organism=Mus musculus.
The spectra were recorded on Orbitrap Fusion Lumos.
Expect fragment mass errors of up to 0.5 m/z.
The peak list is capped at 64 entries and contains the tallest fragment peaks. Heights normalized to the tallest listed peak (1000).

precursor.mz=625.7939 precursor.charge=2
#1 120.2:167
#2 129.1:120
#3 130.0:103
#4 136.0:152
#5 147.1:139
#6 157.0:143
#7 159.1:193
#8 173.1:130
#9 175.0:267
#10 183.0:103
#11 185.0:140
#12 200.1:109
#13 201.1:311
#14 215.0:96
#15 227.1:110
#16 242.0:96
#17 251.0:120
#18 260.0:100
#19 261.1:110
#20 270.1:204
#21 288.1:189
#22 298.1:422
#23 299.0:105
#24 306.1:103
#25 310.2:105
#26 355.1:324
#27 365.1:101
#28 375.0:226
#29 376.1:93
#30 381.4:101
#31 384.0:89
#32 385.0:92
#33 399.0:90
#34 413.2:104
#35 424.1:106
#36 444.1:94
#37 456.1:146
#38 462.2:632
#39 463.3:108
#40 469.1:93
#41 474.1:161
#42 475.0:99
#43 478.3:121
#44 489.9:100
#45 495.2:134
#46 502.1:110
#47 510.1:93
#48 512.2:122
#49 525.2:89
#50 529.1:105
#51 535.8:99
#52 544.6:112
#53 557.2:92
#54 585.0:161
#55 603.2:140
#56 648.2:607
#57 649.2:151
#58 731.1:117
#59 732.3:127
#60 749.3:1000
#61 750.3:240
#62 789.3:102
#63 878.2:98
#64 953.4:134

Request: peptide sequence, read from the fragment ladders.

The 2+ precursor ion, m/z 625.7939, has neutral mass 1249.573 Da.

In the y series, reading runs from the C-terminus and begins at water plus a proton (19.018):
y1 175.0: +156.0 = R
y2 288.1: +113.1 = L/I
y4 462.2: +174.1 = a gap that may be A + C, or S + S (this step gives no order)
y5 648.2: +186.0 = W
y6 749.3: +101.1 = T
y8 953.4: +204.1 = a gap that may be C + T, or F + G, or G + M(+15.99) (this step gives no order)
From the last y ion to the intact peptide (MH+): 297.2 = an unassigned stretch

b series read N-terminus first; origin at a proton (1.007):
b2 227.1: +226.1 = a gap that may be E + P, or L/I + L/I (this step gives no order)
b3 298.1: +71.0 = A
b4 355.1: +57.0 = G
b5 502.1: +147.0 = F
b6 603.2: +101.1 = T
b7 789.3: +186.1 = W

These singly charged ions give only part of the sequence: {226.1}AGFTW{174.1}LR. Leu and Ile weigh the same, so both are written L.

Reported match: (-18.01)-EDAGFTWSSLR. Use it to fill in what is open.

226.1 = (-18.01)-ED (calculated 226.059)
174.1 = SS (calculated 174.064)
Calculated mass 1249.573 Da; observed 1249.573 Da.

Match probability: 0.99
Annotation:
  175.0 y1
  288.1 y2
  462.2 y4
  648.2 y5
  749.3 y6
  953.4 y8
  227.1 b2
  298.1 b3
  355.1 b4
  502.1 b5
  603.2 b6
  789.3 b7
  157.0 y1-18
  444.1 y4-18
  732.3 y6-17
  270.1 a3 or y2-18
  375.0 y3 or y6^2+
  159.1 imm(W)
  463.3 y4 isotope
  649.2 y5 isotope
  750.3 y6 isotope